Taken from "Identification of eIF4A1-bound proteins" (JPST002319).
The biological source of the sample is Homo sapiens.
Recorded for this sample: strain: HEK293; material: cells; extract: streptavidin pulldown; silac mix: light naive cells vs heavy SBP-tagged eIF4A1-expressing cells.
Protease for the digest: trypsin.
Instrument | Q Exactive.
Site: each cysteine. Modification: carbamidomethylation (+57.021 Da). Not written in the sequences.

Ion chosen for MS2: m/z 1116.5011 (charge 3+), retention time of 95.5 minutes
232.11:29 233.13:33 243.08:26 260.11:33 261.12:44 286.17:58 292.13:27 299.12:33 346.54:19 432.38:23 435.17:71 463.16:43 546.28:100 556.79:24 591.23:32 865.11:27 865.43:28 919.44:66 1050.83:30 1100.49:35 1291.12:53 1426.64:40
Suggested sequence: QMGYQCFVSFFDLR[Label:13C(6)15N(4)]DPSQIDNNEPYMK[Label:13C(6)15N(2)] [60%]
Identified fragments:
* 232.11 = a2
* 233.13 = internal-PY-CO
* 243.08 = b2-NH3
* 260.11 = b2
* 261.12 = internal-PY
* 286.17 = y2
* 292.13 = internal-YQ
* 299.12 = b3-H2O
* 463.16 = b4-NH3
* 546.28 = y4
* 591.23 = b5-NH3
* 919.44 = y15++
* 1100.49 = b18-NH3++
* 1426.64 = y12-NH3